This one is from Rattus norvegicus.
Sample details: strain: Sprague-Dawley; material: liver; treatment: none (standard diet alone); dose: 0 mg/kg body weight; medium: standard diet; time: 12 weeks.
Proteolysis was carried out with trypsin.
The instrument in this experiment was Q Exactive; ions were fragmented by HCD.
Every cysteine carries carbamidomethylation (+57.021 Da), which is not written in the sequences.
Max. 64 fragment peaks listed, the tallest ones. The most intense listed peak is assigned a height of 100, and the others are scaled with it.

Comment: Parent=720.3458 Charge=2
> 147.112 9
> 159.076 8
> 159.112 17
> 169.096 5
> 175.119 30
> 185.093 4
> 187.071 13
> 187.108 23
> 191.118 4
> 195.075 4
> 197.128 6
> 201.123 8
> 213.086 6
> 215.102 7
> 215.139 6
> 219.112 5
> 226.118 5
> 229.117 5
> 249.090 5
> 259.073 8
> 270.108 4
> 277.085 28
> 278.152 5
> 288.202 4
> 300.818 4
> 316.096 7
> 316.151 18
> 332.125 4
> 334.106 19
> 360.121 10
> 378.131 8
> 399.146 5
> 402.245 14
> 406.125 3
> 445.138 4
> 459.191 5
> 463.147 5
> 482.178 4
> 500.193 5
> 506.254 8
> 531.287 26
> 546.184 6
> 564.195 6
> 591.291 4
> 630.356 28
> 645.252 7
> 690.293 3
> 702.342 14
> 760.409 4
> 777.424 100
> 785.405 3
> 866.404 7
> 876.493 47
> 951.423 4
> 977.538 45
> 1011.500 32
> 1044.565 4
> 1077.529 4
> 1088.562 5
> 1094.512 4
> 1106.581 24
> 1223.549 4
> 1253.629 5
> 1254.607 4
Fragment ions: 175.12 y(1) | 288.20 y(2) | 402.25 y(3) | 531.29 y(4) | 630.36 y(5) | 777.42 y(6) | 876.49 y(7) | 977.54 y(8) | 1106.58 y(9) | 187.07 b(2) | 334.11 b(3) | 463.15 b(4) | 564.20 b(5) | 1088.56 y(9)-18 | 270.11 b(3)-64 | 316.10 b(3)-18 | 445.14 b(4)-18 | 546.18 b(5)-18 | 645.25 b(6)-18 | 159.08 a(2) | 201.12 int(TV) | 229.12 int(VE) | 249.09 int(EM(+15.99)-28) | 259.07 int(EM(+15.99)-18) | 277.09 int(EM(+15.99)) | 360.12 int(M(+15.99)ET-18) | 378.13 int(M(+15.99)ET) | 406.13 int(EM(+15.99)E)
Plausible peptides:
1) GEM(+15.99)ETVFVENLR: 99%
Modifications: oxidation on M3
Precursor error: +0.6 ppm
Share of listed intensity explained: 65%
Backbone bonds with an ion: 10 of 11
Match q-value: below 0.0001
Measured neutral mass: 1438.677 Da
Order not shown by the fragments: G1-E2